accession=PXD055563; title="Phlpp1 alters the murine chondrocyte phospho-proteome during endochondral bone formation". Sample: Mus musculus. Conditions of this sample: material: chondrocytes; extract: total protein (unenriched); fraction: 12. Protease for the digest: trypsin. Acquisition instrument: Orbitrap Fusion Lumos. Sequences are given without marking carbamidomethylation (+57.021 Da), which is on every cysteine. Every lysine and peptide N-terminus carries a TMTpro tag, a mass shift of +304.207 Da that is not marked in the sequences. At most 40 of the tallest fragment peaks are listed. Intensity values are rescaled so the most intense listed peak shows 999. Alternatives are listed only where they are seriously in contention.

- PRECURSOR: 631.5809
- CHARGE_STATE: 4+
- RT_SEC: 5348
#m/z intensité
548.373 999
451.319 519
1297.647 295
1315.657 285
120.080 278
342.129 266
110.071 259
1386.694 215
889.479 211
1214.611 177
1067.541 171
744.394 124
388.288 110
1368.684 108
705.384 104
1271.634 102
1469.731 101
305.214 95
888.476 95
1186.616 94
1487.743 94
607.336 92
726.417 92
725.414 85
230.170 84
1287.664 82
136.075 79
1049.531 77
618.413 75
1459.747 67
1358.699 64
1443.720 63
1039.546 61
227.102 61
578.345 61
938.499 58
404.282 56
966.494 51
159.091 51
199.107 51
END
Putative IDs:
  REDGGFTFTATPEDFPK (0.99)
Theoretical neutral mass: 2522.2938 Da
Cleavages seen: 9 of 16
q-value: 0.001
From protein: Transducin beta-like protein 2 (Tbl2, Q9R099)
Measured neutral mass: 2522.294 Da
Fragment assignments:
| m/z | ion |
|---|---|
| 120.080 | immonium F |
| 199.107 | TP internal |
| 227.102 | PE internal |
| 305.214 | whole tag |
| 342.129 | PED internal |
| 451.319 | y1 |
| 548.373 | y2 |
| 705.384 | b3 |
| 744.394 | b4-H2O |
| 938.499 | a6 |
| 966.494 | b6 |
| 1039.546 | a7 |
| 1049.531 | b7-H2O |
| 1067.541 | b7 |
| 1186.616 | a8 |
| 1214.611 | b8 |
| 1287.664 | a9 |
| 1297.647 | b9-H2O |
| 1315.657 | b9 |
| 1358.699 | a10 |
| 1368.684 | b10-H2O |
| 1386.694 | b10 |
| 1459.747 | a11 |
| 1469.731 | b11-H2O |
| 1487.743 | b11 |